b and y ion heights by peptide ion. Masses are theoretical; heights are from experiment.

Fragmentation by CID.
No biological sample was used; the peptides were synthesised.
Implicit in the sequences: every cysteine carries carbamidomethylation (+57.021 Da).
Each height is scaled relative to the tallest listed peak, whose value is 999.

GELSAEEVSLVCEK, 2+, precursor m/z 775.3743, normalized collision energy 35
276.155, 33 = y2
300.155, 42 = b3
387.187, 45 = b4
436.186, 785 = y3
458.225, 49 = b5
482.244, 5 = y8++
535.254, 559 = y4
582.284, 5 = y10++
587.267, 82 = b6
625.800, 23 = y11++
648.339, 339 = y5
682.342, 177 = y12++
716.310, 162 = b7
735.371, 999 = y6
746.864, 17 = y13++
815.378, 453 = b8
834.439, 421 = y7
902.410, 218 = b9
963.482, 412 = y8
1015.494, 245 = b10
1092.524, 463 = y9
1114.563, 621 = b11
1163.561, 229 = y10
1250.593, 255 = y11
1274.593, 67 = b12
1363.677, 13 = y12
1403.636, 65 = b13

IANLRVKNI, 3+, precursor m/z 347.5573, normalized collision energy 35
132.102, 3 = y1
185.128, 59 = b2
246.145, 10 = y2
284.682, 6 = b5++
299.171, 4 = b3
315.208, 3 = y5++
334.216, 1 = b6++
371.750, 22 = y6++
374.240, 2 = y3
398.264, 6 = b7++
412.255, 1 = b4
428.772, 397 = y7++
455.285, 42 = b8++
464.290, 999 = y8++
473.308, 6 = y4
568.357, 1 = b5
629.409, 1 = y5
667.425, 1 = b6
742.493, 1 = y6
795.520, 1 = b7

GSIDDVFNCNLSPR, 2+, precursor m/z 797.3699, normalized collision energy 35
258.145, 6 = b3
272.172, 312 = y2
359.204, 698 = y3
373.172, 42 = b4
472.288, 121 = y4
488.199, 51 = b5
504.240, 6 = y8++
553.774, 21 = y9++
586.331, 209 = y5
587.267, 280 = b6
611.288, 13 = y10++
668.801, 52 = y11++
725.343, 46 = y12++
734.336, 131 = b7
746.361, 279 = y6
768.859, 10 = y13++
848.378, 68 = b8
860.404, 565 = y7
1007.473, 999 = y8
1008.409, 410 = b9
1106.541, 139 = y9
1122.452, 35 = b10
1221.568, 94 = y10
1235.536, 492 = b11
1322.568, 321 = b12
1336.595, 74 = y11
1419.621, 13 = b13

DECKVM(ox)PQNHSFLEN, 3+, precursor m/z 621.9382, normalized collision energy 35
245.077, 63 = b2
262.103, 19 = y2
267.105, 4 = b4++
375.187, 11 = y3
390.157, 32 = b6++
405.107, 17 = b3
494.728, 14 = y8++
502.712, 24 = b8++
522.256, 21 = y4
533.202, 24 = b4
543.254, 45 = y9++
609.288, 38 = y5
628.263, 13 = b10++
632.271, 24 = b5
666.306, 17 = y11++
671.779, 21 = b11++
730.354, 46 = y12++
745.314, 158 = b12++
779.306, 45 = b6
801.856, 682 = b13++
810.369, 132 = y13++
860.390, 17 = y7
866.377, 999 = b14++
874.890, 14 = y14++
876.359, 11 = b7
988.448, 3 = y8
1004.418, 3 = b8
1085.501, 7 = y9
1118.460, 1 = b9
1232.536, 1 = y10

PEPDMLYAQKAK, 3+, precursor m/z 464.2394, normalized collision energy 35
147.113, 5 = y1
218.150, 9 = y2
227.103, 92 = b2
237.655, 1 = y4++
273.174, 17 = y5++
324.155, 4 = b3
346.245, 16 = y3
354.706, 95 = y6++
411.248, 15 = y7++
439.182, 39 = b4
474.303, 36 = y4
476.768, 65 = y8++
534.281, 9 = y9++
545.341, 128 = y5
570.223, 88 = b5
582.808, 999 = y10++
587.284, 1 = b10++
622.803, 16 = b11++
647.329, 50 = y11++
683.307, 124 = b6
708.404, 117 = y6
821.488, 9 = y7
846.370, 19 = b7
917.407, 2 = b8
952.528, 6 = y8
1045.466, 2 = b9
1067.555, 1 = y9
1173.561, 1 = b10

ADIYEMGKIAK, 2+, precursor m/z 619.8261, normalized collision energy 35
187.071, 8 = b2
218.150, 50 = y2
300.155, 123 = b3
324.199, 3 = y6++
331.234, 79 = y3
388.720, 14 = y7++
454.713, 4 = b8++
459.329, 31 = y4
463.219, 37 = b4
470.252, 250 = y8++
511.255, 9 = b9++
516.350, 267 = y5
526.794, 999 = y9++
584.308, 220 = y10++
592.261, 148 = b5
647.391, 444 = y6
723.302, 69 = b6
776.433, 636 = y7
780.323, 36 = b7
908.418, 60 = b8
939.497, 652 = y8
1021.502, 154 = b9
1052.581, 50 = y9
1092.539, 177 = b10
1167.608, 3 = y10

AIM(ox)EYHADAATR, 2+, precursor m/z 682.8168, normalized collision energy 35
276.167, 28 = y2
332.164, 60 = b3
347.204, 42 = y3
371.186, 26 = y7++
381.168, 1 = b6++
418.241, 452 = y4
452.717, 55 = y8++
461.206, 105 = b4
474.200, 1 = b8++
509.719, 3 = b9++
517.239, 40 = y9++
533.268, 205 = y5
545.237, 15 = b10++
590.756, 999 = y10++
604.305, 414 = y6
624.270, 81 = b5
647.298, 112 = y11++
741.364, 763 = y7
761.329, 177 = b6
832.366, 114 = b7
904.427, 397 = y8
947.393, 310 = b8
1018.430, 52 = b9
1033.470, 290 = y9
1089.467, 46 = b10
1180.505, 81 = y10
1190.515, 29 = b11
1293.589, 1 = y11

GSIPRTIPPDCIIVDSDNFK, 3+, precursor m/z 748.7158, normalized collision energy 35
256.153, 5 = b5++
258.145, 33 = b3
262.129, 6 = y4++
294.181, 28 = y2
355.198, 23 = b4
363.159, 17 = y6++
363.219, 17 = b7++
408.224, 51 = y3
460.272, 79 = b9++
469.235, 31 = y8++
511.299, 80 = b5
523.251, 111 = y4
525.777, 58 = y9++
597.800, 188 = b11++
610.283, 135 = y5
612.346, 93 = b6
654.342, 326 = b12++
663.306, 102 = y11++
710.884, 999 = b13++
711.832, 427 = y12++
725.310, 690 = y6
725.430, 690 = b7
760.359, 673 = y13++
760.419, 673 = b14++
817.932, 167 = b15++
822.483, 17 = b8
824.378, 502 = y7
861.448, 80 = b16++
867.424, 51 = y15++
919.536, 88 = b9
937.463, 457 = y8
945.475, 280 = y16++
975.983, 61 = b18++
994.001, 142 = y17++
1034.563, 60 = b10
1049.517, 140 = b19++
1050.543, 216 = y18++
1050.547, 216 = y9
1094.059, 34 = y19++
1194.594, 38 = b11
1210.577, 27 = y10
1307.678, 21 = b12
1325.604, 4 = y11
1422.657, 3 = y12

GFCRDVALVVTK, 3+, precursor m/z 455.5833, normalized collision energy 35
174.118, 1 = y3++
205.097, 4 = b2
223.652, 2 = y4++
280.194, 1 = y5++
318.632, 2 = b5++
347.229, 301 = y3
365.247, 46 = y7++
446.297, 653 = y4
509.761, 140 = b9++
521.229, 135 = b4
559.295, 685 = b10++
559.381, 685 = y5
580.826, 999 = y10++
609.819, 37 = b11++
630.419, 762 = y6
636.256, 66 = b5
654.361, 11 = y11++
729.487, 24 = y7
735.324, 129 = b6
806.361, 150 = b7
844.514, 8 = y8
919.445, 48 = b8
1000.615, 1 = y9
1018.514, 5 = b9
1117.582, 1 = b10

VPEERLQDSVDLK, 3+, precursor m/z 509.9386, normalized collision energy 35
147.113, 11 = y1
188.116, 1 = y3++
197.128, 39 = b2
237.650, 2 = y4++
260.197, 538 = y2
281.166, 1 = y5++
306.161, 4 = b5++
326.171, 13 = b3
375.224, 9 = y3
402.709, 28 = y7++
426.732, 33 = b7++
455.214, 16 = b4
459.251, 10 = y8++
474.292, 18 = y4
484.246, 64 = b8++
527.762, 21 = b9++
537.301, 16 = y9++
561.324, 57 = y5
577.296, 28 = b10++
601.822, 99 = y10++
611.315, 12 = b5
634.810, 999 = b11++
666.344, 503 = y11++
676.351, 27 = y6
691.352, 18 = b12++
714.870, 837 = y12++
724.399, 12 = b6
804.410, 26 = y7
852.457, 22 = b7
917.494, 3 = y8
967.484, 9 = b8
1054.516, 6 = b9
1073.595, 13 = y9
1153.585, 1 = b10
1202.638, 1 = y10
1268.612, 1 = b11

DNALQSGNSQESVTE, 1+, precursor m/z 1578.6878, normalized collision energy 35
542.257, 14 = b5
564.251, 18 = y5
629.289, 20 = b6
686.310, 13 = b7
692.310, 23 = y6
779.342, 45 = y7
800.353, 74 = b8
887.385, 117 = b9
893.385, 34 = y8
950.406, 115 = y9
1015.444, 144 = b10
1037.438, 389 = y10
1144.487, 402 = b11
1165.497, 375 = y11
1231.519, 193 = b12
1278.581, 503 = y12
1330.587, 999 = b13
1349.618, 125 = y13
1431.635, 466 = b14
1463.661, 66 = y14